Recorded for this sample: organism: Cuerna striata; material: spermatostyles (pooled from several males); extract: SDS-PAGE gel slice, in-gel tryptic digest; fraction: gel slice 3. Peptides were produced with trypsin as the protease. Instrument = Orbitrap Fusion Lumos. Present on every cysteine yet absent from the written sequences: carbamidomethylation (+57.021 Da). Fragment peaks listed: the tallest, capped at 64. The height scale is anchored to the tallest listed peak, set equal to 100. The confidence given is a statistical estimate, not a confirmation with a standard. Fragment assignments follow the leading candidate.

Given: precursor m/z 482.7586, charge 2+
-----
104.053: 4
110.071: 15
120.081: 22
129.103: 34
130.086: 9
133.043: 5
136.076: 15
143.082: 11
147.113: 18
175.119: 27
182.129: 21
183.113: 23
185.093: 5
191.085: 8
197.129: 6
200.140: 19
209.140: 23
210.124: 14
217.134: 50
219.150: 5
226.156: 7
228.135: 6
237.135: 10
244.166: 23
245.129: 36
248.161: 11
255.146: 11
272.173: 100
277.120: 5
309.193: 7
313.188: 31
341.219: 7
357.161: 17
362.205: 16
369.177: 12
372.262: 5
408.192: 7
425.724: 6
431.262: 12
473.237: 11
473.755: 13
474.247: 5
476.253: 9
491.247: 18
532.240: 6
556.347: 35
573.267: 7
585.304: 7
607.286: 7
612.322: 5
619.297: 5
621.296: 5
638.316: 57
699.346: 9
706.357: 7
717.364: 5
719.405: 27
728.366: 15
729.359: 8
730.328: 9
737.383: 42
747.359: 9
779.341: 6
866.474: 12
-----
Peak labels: y1 +K at 147.113, y2 +T at 248.161, y3 +N at 362.205, y4 +E at 491.247, y5 +F at 638.316, y6 +V at 737.383, b2 +QV at 228.135, b6 at 717.364, y1-H2O at 129.103, y1-NH3 at 130.086, y4-H2O at 473.237, b2-H2O at 210.124, b3-H2O at 309.193, b5-H2O at 585.304, b6-H2O at 699.346, a2 at 200.140, precursor-H2O 2+ at 473.755, precursor-NH3 2+ at 474.247, imm(F) at 120.081
Assignment: QVVFENTK (near certain, 99%)
Chemical formula: C43H69N11O14
Mass error: +0.1 ppm
Cleavages seen: 6 of 7
Protein match: Uncharacterized protein (g.34698, A0A1B6GLX9)
Location: 51-58
Order not shown by the fragments: Q1-V2